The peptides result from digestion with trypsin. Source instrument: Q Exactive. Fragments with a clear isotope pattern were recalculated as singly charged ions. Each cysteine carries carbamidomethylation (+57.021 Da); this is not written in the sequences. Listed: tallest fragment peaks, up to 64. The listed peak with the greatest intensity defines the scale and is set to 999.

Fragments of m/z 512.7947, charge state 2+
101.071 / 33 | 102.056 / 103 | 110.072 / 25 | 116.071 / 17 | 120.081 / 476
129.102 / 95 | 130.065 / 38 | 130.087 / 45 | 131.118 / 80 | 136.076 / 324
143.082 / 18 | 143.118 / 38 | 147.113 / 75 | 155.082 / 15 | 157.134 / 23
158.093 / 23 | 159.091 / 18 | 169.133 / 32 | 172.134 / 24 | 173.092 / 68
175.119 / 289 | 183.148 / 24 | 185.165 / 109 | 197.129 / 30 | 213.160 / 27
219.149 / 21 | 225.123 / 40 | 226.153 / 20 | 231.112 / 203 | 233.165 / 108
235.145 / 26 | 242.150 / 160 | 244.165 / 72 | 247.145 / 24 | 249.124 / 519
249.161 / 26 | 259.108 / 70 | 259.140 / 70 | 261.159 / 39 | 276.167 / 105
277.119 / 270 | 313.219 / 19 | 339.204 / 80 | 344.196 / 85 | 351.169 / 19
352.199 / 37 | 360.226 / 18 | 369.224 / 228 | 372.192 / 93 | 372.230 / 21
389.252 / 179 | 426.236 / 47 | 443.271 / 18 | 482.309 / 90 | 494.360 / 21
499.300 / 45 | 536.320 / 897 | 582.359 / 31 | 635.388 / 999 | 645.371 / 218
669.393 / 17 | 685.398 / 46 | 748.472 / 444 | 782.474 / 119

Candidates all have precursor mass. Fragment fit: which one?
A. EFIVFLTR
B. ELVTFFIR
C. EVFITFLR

Answer: A (EFIVFLTR). Number of matched b and y ions: 7 for A, 1 for B and 2 for C.

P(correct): 99%
Labelled peaks: 102.056 (a1), 120.081 (imm. F), 158.093 (y1-NH3), 175.119 (y1), 185.165 (int. IV-CO), 213.160 (int. IV), 219.149 (int. VF-CO), 233.165 (int. FI-CO), 247.145 (int. VF), 249.124 (a2), 259.108 (b2-H2O), 259.140 (y2-NH3), 261.159 (int. FI), 276.167 (y2), 277.119 (b2), 360.226 (int. FIV), 372.192 (b3-H2O), 389.252 (y3), 536.320 (y4), 635.388 (y5), 748.472 (y6)